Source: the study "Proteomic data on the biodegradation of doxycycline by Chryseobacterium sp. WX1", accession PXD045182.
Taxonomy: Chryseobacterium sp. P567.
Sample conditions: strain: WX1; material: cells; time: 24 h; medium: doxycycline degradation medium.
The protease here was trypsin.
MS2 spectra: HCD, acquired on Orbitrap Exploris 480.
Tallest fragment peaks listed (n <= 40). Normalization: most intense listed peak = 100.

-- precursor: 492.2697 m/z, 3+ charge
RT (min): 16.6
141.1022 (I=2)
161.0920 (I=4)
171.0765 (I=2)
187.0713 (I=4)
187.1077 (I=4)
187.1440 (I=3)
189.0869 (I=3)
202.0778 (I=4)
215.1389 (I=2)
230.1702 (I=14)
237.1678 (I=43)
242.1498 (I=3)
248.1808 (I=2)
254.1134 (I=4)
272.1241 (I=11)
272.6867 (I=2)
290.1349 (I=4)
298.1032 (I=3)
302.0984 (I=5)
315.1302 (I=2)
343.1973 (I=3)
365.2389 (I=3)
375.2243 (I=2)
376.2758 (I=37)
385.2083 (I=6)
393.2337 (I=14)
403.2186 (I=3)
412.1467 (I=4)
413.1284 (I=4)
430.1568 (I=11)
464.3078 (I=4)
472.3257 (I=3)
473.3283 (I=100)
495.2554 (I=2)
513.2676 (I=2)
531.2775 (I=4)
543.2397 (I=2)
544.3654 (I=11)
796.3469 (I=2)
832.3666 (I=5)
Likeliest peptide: TSTIQGEDVAPK[TMT6plex], secure
Mods: a TMT 6/10/11-plex tag on K12; Formula: C60[13C]4H108N15[15N]O23; Explained intensity: 84%; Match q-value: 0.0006
Peaks accounted for:
376.2758: y1+
473.3283: y2+
237.1678: y2++
544.3654: y3+
272.6867: y3++
189.0869: b2+
290.1349: b3+
403.2186: b4+
531.2775: b5+
832.3666: b8+
171.0765: b2-H2O+
272.1241: b3-H2O+
385.2083: b4-H2O+
513.2676: b5-H2O+
161.0920: a2+
375.2243: a4+
187.0713: int. GE
187.1440: int. TI-CO
215.1389: int. TI
242.1498: int. IQ
302.0984: int. GED
315.1302: int. QGE
343.1973: int. TIQ
430.1568: int. QGED
230.1702: whole tag